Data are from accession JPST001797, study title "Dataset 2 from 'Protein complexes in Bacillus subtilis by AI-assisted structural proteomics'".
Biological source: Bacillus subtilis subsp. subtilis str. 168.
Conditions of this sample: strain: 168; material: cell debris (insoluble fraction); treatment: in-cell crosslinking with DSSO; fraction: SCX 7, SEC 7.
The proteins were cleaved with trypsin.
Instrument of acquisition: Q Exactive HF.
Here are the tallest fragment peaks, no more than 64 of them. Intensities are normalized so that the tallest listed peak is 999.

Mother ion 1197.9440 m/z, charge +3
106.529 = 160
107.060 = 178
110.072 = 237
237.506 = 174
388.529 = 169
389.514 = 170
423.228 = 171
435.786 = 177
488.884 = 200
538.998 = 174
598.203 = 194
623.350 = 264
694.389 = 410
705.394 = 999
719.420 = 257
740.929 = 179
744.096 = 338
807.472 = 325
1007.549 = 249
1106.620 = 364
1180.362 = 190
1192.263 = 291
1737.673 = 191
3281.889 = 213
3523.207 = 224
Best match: TTVALHAIAEVQQQGGQAAFIDAEHALDPVYAQK isolated at M+1 (very low, 35%); alternatively TTVALHAIAEVQEKGGQAAFIDAEHALDPVYAQK (very low, 20%)
Interpreted peaks, taking the likeliest candidate: {"705.394": "y6", "623.350": "b6", "694.389": "b7", "807.472": "b8", "1007.549": "b10", "1106.620": "b11", "110.072": "imm H"}